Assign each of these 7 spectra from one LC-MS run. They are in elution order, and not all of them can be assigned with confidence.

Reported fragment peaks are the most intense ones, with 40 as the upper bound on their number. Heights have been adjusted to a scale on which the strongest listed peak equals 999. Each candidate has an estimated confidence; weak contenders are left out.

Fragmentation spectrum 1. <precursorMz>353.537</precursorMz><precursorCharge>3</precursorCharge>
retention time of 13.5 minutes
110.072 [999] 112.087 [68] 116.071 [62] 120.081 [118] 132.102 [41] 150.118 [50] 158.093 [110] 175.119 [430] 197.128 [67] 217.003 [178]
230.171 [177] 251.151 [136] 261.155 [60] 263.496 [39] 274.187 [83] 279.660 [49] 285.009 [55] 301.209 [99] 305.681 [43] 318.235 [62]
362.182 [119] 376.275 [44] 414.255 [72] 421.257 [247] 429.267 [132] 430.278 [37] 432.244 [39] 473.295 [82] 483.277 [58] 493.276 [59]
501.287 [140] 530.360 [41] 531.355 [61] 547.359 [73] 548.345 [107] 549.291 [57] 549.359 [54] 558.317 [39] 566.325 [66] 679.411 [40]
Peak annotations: 175.119 [y1 +R] | 274.187 [y2 +V] | 421.257 [y3 +F] | 558.317 [y4 +H] | 279.660 [y4^2] | 414.255 [b2 +(+229.16)-PS] | 501.287 [b3 +S] | 158.093 [y1-NH3] | 483.277 [b3-H2O] | 473.295 [a3] | 110.072 [imm. H] | 112.087 [imm. R-NH3] | 120.081 [imm. F] | 230.171 [intact tag]
ID: (+229.16)-PSSHFVR, more likely than not

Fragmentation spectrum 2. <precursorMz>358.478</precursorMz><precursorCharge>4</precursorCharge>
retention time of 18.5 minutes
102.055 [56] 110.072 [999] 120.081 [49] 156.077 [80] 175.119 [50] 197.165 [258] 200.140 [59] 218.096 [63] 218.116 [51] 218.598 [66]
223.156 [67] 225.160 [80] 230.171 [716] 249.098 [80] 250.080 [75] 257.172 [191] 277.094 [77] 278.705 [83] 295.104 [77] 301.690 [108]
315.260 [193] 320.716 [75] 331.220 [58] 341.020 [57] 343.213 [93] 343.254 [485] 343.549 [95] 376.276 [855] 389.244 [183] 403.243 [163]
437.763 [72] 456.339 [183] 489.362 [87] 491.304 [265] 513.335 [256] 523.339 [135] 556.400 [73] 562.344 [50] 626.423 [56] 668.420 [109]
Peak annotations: 376.276 [y1 +K(+229.16)] | 513.335 [y2 +H] | 257.172 [y2^2] | 626.423 [y3 +L] | 343.254 [b1 +(+229.16)-L] | 456.339 [b2 +I] | 315.260 [a1] | 110.072 [imm. H] | 120.081 [imm. F] | 230.171 [intact tag]
ID: (+229.16)-LIFDSLHK(+229.16), about even

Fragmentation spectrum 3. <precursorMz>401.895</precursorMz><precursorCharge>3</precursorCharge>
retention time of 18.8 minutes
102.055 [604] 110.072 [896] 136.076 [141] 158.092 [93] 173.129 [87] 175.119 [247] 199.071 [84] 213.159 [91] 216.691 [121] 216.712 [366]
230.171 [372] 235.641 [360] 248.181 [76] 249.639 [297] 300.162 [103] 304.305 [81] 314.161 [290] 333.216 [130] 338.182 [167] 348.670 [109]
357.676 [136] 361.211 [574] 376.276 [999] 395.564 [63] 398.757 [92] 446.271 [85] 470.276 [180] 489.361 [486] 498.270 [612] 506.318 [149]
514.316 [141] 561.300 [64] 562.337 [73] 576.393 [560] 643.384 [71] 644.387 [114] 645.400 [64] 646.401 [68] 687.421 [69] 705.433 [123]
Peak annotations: -
ID: unknown

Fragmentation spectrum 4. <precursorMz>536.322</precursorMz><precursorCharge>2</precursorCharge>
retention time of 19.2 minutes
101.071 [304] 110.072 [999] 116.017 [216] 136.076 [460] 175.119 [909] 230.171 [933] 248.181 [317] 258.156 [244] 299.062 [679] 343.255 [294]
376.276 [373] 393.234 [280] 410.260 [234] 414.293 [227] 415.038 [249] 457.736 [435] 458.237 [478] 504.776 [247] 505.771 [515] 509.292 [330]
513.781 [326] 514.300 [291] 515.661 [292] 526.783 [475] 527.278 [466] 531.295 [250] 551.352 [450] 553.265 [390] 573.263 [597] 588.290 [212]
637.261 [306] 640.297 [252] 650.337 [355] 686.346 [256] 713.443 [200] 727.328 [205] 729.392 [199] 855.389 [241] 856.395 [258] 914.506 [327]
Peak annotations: 175.119 [y1 +R] | 531.295 [y5] | 729.392 [y7 +TP] | 343.255 [b1 +(+229.16)-I] | 713.443 [b5] | 230.171 [intact tag]
ID: (+229.16)-ITPTAPSR, about even; else (+229.16)-LTPTAPSR, less likely
The sequence fits with Ile and with Leu.
Probable second peptide in the scan: (+229.16)-YC(+57.02)SSQIDAEM(+15.99)R, charge 3, m/z 535.58; its peaks: 553.265 [b2] | 637.261 [y5] | 640.297 [b3] | 727.328 [b4] | 855.389 [b5]

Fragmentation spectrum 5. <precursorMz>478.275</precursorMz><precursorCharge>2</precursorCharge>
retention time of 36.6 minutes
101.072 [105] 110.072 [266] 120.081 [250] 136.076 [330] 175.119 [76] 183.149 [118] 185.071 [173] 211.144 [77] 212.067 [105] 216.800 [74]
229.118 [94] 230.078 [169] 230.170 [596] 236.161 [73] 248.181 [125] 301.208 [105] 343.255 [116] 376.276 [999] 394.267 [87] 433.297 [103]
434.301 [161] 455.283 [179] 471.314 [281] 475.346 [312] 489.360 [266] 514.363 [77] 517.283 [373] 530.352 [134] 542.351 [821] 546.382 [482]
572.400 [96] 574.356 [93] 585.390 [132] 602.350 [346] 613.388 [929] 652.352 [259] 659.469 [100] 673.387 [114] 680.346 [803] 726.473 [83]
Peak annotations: -
ID: unidentified

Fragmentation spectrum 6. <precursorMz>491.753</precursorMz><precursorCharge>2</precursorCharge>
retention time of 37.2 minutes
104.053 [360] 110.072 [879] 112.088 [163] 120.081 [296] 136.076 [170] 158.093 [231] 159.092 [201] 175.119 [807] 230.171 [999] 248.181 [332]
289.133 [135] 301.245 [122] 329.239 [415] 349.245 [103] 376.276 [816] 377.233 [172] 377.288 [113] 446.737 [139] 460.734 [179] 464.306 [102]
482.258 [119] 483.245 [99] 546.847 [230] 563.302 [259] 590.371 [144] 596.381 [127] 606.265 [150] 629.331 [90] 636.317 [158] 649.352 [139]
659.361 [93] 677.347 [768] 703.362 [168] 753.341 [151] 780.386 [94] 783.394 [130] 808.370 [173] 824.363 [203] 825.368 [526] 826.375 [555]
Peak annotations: -
ID: no confident match

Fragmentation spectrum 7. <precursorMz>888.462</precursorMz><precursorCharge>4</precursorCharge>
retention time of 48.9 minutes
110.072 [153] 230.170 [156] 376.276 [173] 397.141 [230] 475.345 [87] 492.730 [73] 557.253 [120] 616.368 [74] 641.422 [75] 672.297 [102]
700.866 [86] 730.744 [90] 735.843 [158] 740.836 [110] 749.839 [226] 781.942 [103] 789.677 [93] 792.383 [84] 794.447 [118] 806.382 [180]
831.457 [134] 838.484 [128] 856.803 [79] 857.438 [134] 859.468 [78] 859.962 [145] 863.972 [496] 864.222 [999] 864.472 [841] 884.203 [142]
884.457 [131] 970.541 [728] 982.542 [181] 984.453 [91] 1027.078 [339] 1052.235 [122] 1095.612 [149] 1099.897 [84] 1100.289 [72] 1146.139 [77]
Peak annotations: -
ID: no confident match

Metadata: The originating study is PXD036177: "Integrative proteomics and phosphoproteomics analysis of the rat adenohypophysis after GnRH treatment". Material from Rattus norvegicus was analysed. Recorded for this sample: material: adenohypophysis; multiplexed conditions: negative control and GnRH (gonadorelin) treated. Digest: trypsin. The instrument was Q Exactive HF, and the fragmentation method was HCD.